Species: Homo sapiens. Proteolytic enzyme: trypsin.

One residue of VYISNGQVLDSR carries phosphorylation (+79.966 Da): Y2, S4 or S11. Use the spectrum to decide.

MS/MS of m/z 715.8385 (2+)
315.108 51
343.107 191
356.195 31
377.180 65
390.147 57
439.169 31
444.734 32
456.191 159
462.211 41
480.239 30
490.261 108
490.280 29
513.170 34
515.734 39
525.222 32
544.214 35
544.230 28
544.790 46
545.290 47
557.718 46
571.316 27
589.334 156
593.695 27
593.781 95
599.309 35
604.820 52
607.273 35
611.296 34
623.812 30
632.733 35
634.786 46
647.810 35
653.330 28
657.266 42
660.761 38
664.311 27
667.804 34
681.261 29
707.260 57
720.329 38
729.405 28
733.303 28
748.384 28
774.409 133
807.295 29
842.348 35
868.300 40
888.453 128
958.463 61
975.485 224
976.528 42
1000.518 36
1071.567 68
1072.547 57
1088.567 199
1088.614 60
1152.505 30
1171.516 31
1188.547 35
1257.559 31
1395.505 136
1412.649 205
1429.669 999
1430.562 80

ion(s): b2 at 343.107, y9 at 975.485 and y10 at 1088.567 | fits: Y2 | does not fit: S4. The observation of b2 at 343.107, y9 at 975.485 and y10 at 1088.567 is consistent with Y2 and inconsistent with S11. Position of the modification: Y2. Written out: VY[Phospho]ISNGQVLDSR.

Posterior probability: 99%
Labelled peaks: 975.485: y9; 1088.567: y10; 343.107: b2; 456.191: b3; 589.334: y5; 774.409: y7; 888.453: y8; 490.261: y4; 377.180: y3; 958.463: y9-17; 315.108: a2; 545.290: y10^2 M+1; 544.790: y10^2; 657.266: b5; 842.348: b7; 444.734: y8^2; 1152.505: b10-17; 571.316: y5-18